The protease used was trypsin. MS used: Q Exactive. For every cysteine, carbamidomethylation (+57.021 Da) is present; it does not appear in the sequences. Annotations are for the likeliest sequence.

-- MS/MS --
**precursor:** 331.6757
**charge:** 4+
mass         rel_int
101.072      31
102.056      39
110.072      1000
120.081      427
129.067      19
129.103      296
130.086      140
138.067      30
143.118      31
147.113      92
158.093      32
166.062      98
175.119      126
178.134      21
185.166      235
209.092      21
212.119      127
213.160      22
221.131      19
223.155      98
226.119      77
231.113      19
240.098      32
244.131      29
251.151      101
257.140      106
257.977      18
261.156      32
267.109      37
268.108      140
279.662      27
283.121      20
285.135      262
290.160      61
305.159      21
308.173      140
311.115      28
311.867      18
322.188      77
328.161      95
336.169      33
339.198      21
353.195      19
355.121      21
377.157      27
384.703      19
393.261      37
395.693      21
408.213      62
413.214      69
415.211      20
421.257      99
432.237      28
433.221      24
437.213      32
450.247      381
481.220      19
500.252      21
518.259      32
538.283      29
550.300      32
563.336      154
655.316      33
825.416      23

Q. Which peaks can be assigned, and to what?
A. [(147.113, "y1 +K"), (261.156, "y2 +N"), (518.259, "y4 +EQ"), (655.316, "y5 +H"), (328.161, "y5++"), (384.703, "y6++ +L"), (825.416, "y7 +G"), (413.214, "y7++"), (538.283, "y9++ +HL"), (408.213, "y10+++ +F"), (129.103, "y1-H2O"), (130.086, "y1-NH3"), (244.131, "y2-NH3"), (500.252, "y4-H2O"), (231.113, "b2-H2O"), (221.131, "a2"), (308.173, "internal HLG"), (421.257, "internal HLGL"), (437.213, "internal GLHE"), (101.072, "immonium Q"), (102.056, "immonium E"), (110.072, "immonium H"), (120.081, "immonium F")]

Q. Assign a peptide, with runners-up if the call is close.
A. TFHLGLHEQNK
Probability correct: 0.99

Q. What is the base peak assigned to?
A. m/z 110.072 is labelled immonium H, which refers to the immonium ion of histidine.